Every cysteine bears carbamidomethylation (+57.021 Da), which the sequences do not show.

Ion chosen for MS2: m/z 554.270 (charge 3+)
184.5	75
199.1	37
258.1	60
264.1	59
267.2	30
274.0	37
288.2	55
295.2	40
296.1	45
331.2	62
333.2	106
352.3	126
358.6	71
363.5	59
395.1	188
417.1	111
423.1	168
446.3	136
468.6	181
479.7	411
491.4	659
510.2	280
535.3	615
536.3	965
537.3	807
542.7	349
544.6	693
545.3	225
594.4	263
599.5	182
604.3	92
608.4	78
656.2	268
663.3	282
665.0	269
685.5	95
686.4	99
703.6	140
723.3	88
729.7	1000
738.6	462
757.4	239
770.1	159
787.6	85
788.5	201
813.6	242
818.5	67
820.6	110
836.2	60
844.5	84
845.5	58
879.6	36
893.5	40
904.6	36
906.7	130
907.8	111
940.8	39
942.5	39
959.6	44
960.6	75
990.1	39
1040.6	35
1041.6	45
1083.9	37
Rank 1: NAFLSAVNSYS[+27.9949]QFGK (0.80)
Interpreted peaks: b3 333.2 | b7++ 352.3 | y7++ 423.1 | b4 446.3 | y8++ 479.7 | y5 594.4 | y11-H2O++ 599.5 | b6 604.3 | y11++ 608.4 | b12++ or y12-H2O++ 656.2 | y12++ 665.0 | b7-H2O 685.5 | b7-NH3 686.4 | b7 703.6 | b13++ 729.7 | y13++ 738.6 | y6 757.4 | y7 844.5 | y7 iso1 845.5 | b9 904.6 | y9-NH3 1040.6

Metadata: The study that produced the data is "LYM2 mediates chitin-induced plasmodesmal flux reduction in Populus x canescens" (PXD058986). The sample under study is from Populus tremula x Populus alba. The sample was digested using trypsin. Measured on LTQ Orbitrap Velos. MS2 resolution: low (0.5 m/z tolerance).